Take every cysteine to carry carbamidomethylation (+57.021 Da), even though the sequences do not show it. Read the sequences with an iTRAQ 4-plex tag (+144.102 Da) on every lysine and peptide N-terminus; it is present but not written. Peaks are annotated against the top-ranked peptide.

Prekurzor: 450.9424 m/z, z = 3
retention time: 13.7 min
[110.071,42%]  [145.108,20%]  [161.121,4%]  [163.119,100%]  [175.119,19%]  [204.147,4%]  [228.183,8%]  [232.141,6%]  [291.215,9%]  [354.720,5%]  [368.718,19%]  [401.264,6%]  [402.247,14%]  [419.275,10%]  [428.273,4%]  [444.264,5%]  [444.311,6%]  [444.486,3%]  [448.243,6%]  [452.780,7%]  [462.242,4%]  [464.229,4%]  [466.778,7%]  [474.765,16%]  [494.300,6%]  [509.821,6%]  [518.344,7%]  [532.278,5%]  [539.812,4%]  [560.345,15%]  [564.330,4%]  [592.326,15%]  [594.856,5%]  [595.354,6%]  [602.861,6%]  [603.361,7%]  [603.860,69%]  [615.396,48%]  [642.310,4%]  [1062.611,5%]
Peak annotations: 145.108 whole tag, 204.147 a1, 232.141 b1, 291.215 y1, 368.718 b4^2, 401.264 y2-H2O, 402.247 y2-NH3, 419.275 y2, 464.229 b3, 466.778 b6^2, 509.821 y6^2, 518.344 y3, 560.345 y7^2, 615.396 y4
Proposed peptides:
#1 STMKPVQK, 99%
Modifications: only the fixed ones
Molecular formula: C51[13C]9H107N14[15N]3O15S
Calculated mass: 1349.8066 Da
Matched intensity: 32%
Cleavages seen: 7 of 7
Protein: Endoplasmic reticulum chaperone BiP (HSPA5, P11021)
Location: 337-344
Taxon: Homo sapiens
Order not fixed by the main ion series: none

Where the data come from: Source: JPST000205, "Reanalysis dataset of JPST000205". Organism(s): Homo sapiens. iTRAQ 4-plex labelled peptides from HCT116 clones, SCX fractionation, reversed-phase LC-MS/MS on LTQ Orbitrap Velos with HCD (and CID) fragmentation. Conditions of this sample: strain: HCT116; material: cells; health: colorectal cancer; itraq mix: metastatic clone (116, 117) vs non-metastatic parent clone (114, 115). Proteolysis was carried out with trypsin. Measurements were performed with LTQ Orbitrap Velos as the instrument.